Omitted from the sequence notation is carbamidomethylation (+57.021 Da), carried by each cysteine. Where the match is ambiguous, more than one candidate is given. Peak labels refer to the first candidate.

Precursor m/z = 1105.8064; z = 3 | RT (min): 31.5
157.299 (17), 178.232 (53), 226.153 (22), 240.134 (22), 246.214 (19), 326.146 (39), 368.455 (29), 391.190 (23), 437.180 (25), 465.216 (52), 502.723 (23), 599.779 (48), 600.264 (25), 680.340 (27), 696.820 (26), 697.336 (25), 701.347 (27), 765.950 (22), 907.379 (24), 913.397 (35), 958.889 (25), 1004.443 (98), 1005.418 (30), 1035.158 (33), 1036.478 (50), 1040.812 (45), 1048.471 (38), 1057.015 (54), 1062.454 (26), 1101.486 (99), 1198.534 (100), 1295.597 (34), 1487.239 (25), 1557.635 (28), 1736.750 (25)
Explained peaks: {"y4": 465.22, "y8": 907.38, "y9": 1004.44, "y9++": 502.72, "y10": 1101.49, "y11": 1198.53, "y11++": 599.78, "y12": 1295.60, "y13++": 696.82, "y19++": 1036.48, "b4-H3PO4": 437.18, "b16-H3PO4++": 913.40, "internal-PPREEA": 680.34}
Ranked matches:
1. [Gln->pyro-Glu]-QQS[Phospho]QPTKESS[Phospho]PPREEAPPPPPPTEDSCAK (45%)
2. [Gln->pyro-Glu]-QQSQPTKES[Phospho]S[Phospho]PPREEAPPPPPPTEDSCAK (15%)
3. [Gln->pyro-Glu]-QQSQPT[Phospho]KESS[Phospho]PPREEAPPPPPPTEDSCAK (10%)
4. [Gln->pyro-Glu]-QQS[Phospho]QPTKES[Phospho]SPPREEAPPPPPPTEDSCAK (10%)
5. something else (20%)
Observed mass: 3314.397 Da

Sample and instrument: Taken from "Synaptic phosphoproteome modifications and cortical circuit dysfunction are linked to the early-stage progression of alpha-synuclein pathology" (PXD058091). The sample was prepared from Mus musculus. Conditions of this sample: strain: C57; material: sensorimotor cortex homogenate; treatment: monomeric alpha-synuclein (control); time: 3 months post-injection; extract: phosphopeptide enrichment (PolyMAC). The digestion used trypsin. Instrument: Orbitrap Fusion Lumos; fragmentation: HCD.